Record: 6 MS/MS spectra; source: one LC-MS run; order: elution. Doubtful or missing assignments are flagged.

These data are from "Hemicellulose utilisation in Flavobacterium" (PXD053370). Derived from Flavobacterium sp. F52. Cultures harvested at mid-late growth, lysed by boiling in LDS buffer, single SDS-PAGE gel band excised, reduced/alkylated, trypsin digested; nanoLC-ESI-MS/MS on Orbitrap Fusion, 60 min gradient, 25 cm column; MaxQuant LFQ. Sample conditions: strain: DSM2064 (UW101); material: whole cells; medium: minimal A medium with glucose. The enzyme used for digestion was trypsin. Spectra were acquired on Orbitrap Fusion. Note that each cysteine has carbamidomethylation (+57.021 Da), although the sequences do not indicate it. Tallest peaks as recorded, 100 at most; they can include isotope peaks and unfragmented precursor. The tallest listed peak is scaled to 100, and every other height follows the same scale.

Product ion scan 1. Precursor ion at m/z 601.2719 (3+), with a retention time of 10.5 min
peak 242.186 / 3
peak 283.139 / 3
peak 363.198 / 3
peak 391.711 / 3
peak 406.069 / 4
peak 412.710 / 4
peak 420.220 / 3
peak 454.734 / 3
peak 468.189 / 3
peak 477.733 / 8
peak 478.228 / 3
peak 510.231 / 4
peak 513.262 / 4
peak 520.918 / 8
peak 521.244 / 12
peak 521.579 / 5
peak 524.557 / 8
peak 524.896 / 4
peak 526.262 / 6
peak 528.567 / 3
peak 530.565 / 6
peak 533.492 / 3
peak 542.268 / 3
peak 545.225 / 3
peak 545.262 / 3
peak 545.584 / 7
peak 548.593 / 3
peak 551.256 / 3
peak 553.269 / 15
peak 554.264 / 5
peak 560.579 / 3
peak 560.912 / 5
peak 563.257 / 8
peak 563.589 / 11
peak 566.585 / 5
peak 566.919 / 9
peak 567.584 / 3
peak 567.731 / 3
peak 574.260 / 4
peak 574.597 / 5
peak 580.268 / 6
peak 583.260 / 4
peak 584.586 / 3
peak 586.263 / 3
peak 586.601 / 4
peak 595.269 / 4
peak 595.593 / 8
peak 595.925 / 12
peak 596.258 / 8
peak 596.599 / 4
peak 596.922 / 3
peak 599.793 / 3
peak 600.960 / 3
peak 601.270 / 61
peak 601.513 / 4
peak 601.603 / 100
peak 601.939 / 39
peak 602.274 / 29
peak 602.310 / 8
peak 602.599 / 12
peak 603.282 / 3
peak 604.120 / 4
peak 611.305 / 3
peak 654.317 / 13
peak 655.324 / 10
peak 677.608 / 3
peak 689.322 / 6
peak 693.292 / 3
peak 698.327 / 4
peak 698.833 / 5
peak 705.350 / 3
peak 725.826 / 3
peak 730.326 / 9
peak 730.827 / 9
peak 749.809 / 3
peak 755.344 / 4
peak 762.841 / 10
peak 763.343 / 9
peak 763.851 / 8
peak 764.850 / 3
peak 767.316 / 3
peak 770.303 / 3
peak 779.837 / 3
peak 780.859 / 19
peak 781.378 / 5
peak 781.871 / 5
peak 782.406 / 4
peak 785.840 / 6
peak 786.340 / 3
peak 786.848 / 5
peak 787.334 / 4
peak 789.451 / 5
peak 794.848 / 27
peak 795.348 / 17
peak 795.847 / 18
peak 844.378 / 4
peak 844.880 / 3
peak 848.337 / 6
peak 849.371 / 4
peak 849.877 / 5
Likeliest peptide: no peptide assigned

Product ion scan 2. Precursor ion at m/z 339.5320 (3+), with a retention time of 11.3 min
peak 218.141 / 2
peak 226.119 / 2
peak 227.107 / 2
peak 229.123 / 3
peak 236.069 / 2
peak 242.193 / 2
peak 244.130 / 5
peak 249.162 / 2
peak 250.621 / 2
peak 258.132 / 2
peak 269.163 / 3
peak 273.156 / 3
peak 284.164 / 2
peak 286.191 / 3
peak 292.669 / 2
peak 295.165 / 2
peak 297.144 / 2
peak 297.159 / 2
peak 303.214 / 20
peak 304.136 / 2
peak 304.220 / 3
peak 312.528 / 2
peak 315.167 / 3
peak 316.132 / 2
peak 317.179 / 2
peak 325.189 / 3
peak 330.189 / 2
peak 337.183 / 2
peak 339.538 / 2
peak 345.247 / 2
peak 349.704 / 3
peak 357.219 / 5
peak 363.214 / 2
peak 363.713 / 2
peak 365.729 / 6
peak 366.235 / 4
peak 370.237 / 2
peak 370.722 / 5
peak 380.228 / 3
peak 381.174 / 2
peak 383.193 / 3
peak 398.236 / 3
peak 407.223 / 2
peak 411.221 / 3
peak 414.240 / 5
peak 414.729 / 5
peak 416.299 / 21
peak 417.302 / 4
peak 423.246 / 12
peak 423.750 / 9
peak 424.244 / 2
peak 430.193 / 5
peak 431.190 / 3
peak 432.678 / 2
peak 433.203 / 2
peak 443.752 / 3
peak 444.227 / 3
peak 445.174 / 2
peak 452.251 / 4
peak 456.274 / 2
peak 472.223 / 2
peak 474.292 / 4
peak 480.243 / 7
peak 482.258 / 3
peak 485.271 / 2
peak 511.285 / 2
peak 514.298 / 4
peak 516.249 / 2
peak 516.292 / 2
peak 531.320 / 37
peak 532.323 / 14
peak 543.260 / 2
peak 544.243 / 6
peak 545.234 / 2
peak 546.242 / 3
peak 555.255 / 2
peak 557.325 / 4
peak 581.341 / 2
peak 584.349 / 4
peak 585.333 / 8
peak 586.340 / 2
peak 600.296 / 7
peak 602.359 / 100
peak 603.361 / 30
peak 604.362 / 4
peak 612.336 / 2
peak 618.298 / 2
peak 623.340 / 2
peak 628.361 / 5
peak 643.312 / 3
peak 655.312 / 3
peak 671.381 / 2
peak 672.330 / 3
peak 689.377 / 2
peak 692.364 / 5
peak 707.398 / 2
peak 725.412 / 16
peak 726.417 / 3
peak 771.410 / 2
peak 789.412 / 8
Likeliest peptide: none found

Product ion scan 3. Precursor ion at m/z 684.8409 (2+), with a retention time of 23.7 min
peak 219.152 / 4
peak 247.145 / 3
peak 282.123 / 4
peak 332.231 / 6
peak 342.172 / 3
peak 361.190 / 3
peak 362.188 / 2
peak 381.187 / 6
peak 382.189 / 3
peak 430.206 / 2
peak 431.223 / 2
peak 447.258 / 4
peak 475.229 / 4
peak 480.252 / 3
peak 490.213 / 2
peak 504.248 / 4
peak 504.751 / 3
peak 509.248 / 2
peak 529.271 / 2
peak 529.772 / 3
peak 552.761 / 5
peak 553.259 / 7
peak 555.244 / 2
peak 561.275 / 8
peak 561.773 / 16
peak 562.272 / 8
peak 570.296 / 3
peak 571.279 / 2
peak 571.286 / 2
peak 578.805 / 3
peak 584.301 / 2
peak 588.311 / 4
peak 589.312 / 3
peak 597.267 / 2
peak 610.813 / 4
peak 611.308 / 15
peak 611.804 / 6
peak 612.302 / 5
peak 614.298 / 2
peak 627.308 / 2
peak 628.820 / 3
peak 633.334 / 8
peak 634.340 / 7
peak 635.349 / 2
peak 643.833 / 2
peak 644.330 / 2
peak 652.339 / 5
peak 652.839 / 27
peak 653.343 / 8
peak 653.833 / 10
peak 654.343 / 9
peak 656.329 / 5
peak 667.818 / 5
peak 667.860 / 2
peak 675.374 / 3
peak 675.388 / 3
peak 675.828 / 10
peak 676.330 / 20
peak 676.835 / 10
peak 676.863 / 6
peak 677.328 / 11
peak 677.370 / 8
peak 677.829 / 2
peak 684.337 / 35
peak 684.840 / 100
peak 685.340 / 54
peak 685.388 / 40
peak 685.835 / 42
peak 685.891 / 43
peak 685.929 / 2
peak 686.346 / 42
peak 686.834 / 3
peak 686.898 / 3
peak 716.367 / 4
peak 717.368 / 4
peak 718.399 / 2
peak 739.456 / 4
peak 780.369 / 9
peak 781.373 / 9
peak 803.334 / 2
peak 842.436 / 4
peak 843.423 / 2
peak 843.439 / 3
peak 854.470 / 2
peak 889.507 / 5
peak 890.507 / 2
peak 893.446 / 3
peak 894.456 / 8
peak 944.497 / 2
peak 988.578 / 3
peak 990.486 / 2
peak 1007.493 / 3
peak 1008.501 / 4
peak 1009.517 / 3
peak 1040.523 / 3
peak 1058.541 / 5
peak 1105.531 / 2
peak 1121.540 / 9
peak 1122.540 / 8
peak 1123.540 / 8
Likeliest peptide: no peptide assigned
Seems to contain ions of: FVNNLM(+15.99)WDGKK, 2+, precursor 684.34. Ions: 247.145 b2; 332.231 y3; 361.190 b3; 447.258 y4; 475.229 b4; 588.311 b5; 633.334 y5; 780.369 y6; 1007.493 y8; 1121.540 y9

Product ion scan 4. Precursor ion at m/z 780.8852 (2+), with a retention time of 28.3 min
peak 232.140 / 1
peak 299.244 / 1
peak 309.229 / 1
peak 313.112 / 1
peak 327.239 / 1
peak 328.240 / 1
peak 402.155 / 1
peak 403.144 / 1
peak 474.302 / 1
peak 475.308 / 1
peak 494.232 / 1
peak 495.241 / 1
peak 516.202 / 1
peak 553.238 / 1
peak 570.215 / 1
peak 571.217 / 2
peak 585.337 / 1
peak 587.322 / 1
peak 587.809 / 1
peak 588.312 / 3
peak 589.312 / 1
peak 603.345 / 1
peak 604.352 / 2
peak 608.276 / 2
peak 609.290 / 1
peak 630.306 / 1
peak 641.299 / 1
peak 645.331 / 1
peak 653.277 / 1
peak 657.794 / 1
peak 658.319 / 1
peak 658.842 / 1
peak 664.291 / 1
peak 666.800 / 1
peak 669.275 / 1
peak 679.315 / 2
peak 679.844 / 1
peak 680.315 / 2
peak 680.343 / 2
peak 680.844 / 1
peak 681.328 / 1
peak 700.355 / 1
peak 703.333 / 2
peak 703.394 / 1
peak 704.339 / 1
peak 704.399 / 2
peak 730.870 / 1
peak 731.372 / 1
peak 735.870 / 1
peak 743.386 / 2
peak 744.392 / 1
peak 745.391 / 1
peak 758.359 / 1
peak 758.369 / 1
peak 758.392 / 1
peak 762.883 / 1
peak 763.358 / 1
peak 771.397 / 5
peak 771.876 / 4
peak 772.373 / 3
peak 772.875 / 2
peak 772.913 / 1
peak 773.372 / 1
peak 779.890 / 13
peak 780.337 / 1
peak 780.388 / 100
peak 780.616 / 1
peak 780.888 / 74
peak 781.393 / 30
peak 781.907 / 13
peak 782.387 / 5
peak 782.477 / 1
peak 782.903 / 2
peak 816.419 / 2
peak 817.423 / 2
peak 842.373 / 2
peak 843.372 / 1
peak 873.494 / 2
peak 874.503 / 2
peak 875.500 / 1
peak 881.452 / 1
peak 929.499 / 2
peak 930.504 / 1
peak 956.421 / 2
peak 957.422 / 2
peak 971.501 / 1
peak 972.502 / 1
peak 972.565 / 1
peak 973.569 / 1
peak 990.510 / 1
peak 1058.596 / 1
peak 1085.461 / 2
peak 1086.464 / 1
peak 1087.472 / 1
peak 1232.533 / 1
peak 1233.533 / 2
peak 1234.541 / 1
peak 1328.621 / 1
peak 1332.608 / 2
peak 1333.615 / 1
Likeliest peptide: none found
Seems to contain ions of: KVVFENYANFDGR, 2+, precursor 779.88. Ions: 232.140 y2; 327.239 b3; 494.232 y4; 608.276 y5; 679.315 y6; 842.373 y7; 956.421 y8; 1085.461 y9; 1232.533 y10

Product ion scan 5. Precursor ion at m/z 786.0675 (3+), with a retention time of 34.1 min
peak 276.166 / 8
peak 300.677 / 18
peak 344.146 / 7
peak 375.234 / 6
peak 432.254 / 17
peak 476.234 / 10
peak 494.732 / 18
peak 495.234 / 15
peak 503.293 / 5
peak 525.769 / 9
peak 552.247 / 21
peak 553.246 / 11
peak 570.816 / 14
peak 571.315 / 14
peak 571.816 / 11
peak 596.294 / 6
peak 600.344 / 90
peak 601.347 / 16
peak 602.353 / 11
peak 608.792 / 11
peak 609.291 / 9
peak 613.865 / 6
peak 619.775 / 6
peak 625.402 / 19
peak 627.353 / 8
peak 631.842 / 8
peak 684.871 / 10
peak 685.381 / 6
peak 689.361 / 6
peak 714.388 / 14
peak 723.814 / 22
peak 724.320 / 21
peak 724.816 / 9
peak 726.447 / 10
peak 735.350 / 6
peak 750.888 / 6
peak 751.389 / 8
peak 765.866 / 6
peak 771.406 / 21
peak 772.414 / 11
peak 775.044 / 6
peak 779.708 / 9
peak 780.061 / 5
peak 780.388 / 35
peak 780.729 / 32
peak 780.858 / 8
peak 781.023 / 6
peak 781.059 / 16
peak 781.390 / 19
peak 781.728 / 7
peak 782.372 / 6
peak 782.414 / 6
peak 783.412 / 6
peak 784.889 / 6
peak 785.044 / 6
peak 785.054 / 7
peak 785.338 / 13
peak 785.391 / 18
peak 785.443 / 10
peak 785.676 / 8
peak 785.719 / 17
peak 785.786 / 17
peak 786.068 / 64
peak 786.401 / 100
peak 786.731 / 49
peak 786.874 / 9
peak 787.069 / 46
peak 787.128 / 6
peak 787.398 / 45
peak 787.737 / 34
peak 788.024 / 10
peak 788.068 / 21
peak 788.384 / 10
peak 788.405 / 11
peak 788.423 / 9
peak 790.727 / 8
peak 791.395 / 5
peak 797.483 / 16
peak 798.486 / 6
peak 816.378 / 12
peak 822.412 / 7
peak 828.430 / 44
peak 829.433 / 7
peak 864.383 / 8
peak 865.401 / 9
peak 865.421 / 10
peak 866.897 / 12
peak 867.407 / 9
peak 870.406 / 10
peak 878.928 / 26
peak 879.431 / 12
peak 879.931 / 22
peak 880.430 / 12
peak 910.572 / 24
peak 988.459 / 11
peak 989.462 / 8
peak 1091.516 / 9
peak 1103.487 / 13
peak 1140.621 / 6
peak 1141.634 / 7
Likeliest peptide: unknown

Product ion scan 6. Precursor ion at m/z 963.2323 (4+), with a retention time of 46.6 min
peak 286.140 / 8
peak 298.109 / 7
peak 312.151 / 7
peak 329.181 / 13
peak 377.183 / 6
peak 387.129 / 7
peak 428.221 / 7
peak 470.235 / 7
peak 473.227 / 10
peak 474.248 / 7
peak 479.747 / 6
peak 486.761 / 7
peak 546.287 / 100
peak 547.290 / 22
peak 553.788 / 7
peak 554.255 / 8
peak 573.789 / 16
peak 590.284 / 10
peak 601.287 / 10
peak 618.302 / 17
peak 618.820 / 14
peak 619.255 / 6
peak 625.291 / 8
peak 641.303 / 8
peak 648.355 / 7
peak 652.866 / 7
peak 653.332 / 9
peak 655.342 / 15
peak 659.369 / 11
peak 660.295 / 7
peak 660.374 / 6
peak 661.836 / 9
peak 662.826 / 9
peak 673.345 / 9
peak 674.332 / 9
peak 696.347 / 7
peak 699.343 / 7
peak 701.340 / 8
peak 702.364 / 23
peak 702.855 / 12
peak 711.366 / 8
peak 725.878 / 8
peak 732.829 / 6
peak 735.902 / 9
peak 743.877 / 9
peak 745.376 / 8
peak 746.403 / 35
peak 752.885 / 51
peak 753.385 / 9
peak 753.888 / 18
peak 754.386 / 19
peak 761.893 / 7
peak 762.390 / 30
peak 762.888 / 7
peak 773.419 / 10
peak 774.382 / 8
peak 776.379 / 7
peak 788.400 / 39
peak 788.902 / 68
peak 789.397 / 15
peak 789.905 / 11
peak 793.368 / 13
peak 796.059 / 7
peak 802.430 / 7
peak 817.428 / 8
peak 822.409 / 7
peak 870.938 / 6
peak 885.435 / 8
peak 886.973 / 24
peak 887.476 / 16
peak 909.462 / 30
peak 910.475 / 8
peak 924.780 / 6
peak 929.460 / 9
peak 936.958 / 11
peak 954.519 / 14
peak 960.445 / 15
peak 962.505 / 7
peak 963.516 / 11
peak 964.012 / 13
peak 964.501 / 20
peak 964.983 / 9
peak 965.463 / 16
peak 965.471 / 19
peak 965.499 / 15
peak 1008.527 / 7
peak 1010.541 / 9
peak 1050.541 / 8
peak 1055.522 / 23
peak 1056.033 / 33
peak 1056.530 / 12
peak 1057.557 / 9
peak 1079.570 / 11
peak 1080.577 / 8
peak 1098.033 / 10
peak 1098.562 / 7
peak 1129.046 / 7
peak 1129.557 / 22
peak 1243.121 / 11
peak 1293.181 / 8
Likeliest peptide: no peptide assigned